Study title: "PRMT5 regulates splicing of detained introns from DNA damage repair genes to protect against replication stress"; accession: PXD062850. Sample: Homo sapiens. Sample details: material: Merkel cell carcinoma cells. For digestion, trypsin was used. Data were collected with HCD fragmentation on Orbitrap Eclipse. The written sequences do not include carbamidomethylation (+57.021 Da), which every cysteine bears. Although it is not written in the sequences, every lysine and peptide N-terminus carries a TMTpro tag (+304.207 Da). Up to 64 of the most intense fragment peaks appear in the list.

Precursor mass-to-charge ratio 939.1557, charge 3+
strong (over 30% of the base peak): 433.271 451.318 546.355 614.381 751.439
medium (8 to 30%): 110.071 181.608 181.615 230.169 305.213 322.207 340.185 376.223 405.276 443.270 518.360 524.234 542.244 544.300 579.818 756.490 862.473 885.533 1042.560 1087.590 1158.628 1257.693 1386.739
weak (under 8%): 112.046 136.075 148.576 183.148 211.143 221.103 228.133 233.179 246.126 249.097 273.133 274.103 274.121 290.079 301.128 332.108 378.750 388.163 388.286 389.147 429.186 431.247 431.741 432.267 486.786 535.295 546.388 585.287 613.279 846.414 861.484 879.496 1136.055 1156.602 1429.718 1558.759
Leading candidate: QLPLESDAVECLNYQHYK [0.99]
Modifications: only the fixed ones | Error: -1.9 ppm | Share of listed intensity explained: 78% | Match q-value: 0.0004 | Protein: Heterogeneous nuclear ribonucleoprotein K (HNRNPK, P61978) | Taxon: Homo sapiens | Neutral mass: 2814.445 Da | Cleavage: one end was not made by the enzyme | Order taken from the database: P3-L4, S6-D7, C11-L12
Interpreted peaks:
110.071 → imm(H)
136.075 → imm(Y)
183.148 → internal-LP-CO
211.143 → internal-LP
228.133 → internal-LN
246.126 → internal-CL-CO
273.133 → internal-HY-CO
274.103 → internal-SDA
274.121 → internal-CL
290.079 → internal-EC
301.128 → internal-HY
305.213 → cleaved tag
332.108 → internal-ESD
340.185 → internal-PLE
376.223 → y3^2
388.163 → internal-CLN
389.147 → internal-VEC
405.276 → a1
429.186 → internal-YQH
431.741 → y4-NH3^2
433.271 → b1
451.318 → y1
518.360 → a2
542.244 → internal-PLESD
546.355 → b2
613.279 → internal-PLESDA
614.381 → y2
751.439 → y3
756.490 → b4
861.484 → y4-H2O
862.473 → y4-NH3
879.496 → y4
885.533 → b5
1042.560 → y5
1087.590 → b7
1156.602 → y6
1158.628 → b8
1257.693 → b9
1386.739 → b10
1429.718 → y8
1558.759 → y9